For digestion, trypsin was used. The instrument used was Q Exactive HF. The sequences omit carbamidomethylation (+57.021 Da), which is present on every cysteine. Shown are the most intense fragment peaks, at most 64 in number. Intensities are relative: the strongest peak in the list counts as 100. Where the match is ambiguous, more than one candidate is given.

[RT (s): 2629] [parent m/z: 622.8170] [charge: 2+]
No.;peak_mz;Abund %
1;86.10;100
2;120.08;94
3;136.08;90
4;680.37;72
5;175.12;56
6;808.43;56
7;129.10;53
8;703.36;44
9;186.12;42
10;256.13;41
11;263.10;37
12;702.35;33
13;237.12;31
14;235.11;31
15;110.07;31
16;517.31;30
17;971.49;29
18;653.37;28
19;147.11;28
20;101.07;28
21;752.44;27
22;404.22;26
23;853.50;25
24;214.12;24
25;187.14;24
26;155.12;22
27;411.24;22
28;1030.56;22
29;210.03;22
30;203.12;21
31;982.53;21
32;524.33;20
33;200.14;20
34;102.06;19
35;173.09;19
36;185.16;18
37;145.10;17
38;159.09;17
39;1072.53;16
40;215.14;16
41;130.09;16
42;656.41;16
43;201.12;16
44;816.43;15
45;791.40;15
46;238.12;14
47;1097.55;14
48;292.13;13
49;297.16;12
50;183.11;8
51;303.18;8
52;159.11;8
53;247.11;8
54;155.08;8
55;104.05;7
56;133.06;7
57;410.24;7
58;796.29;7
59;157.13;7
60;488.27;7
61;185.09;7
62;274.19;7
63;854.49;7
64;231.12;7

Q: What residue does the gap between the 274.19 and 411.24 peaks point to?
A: The match is histidine (H): gap 137.05, residue mass 137.06.

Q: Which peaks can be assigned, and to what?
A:
86.10: immonium L/I
102.06: immonium E
110.07: immonium H
120.08: immonium F
175.12: y1
235.11: a2
263.10: b2
274.19: y2
411.24: y3
524.33: y4
653.37: y5
752.44: y6
853.50: y7
982.53: y8
1097.55: y9

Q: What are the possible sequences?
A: FDETVELHVR (0.99)